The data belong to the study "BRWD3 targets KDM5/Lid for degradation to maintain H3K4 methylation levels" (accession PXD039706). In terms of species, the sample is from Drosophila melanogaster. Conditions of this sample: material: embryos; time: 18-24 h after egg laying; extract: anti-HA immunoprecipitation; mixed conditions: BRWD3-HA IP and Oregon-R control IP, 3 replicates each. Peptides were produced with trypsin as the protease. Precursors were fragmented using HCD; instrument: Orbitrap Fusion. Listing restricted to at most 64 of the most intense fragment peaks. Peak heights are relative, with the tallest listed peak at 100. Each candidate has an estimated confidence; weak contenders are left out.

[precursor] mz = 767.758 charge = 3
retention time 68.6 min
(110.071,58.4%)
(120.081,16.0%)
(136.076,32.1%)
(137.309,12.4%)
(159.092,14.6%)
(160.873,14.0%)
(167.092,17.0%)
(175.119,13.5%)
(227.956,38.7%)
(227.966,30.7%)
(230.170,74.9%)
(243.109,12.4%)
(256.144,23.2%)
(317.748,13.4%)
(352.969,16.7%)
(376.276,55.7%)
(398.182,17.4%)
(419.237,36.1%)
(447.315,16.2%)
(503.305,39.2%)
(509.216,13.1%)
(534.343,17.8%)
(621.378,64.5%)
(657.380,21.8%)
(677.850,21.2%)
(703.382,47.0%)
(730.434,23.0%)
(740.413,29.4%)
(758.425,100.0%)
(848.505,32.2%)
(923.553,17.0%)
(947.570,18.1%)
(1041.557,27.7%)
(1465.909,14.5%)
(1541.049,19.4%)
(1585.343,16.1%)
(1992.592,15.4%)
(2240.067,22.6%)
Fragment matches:
  376.276 y1
  447.315 y2
  534.343 y3
  621.378 y4
  848.505 y6
  947.570 y7
  503.305 b3
  657.380 b5
  758.425 b6
  1041.557 b8
  740.413 b6-18
  730.434 a6
  243.109 internal NQ
  398.182 internal PWN
  159.092 immonium W
  230.170 whole tag
Likeliest peptide: (+229.16)-SVSPGTPWNQAVNISSAK(+229.16) - very strong
Chemical formula: C96[13C]8H167N25[15N]2O31 | Calculated mass: 2300.2530 Da | Matched intensity: 53% | Cleavages seen: 10 of 17 | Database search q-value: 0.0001 | From protein: LD28817p (Dmel\CG6962, Q9VGH0) | Location: 479-496 | Protein's organism: Drosophila melanogaster | Neutral mass: 2300.252 Da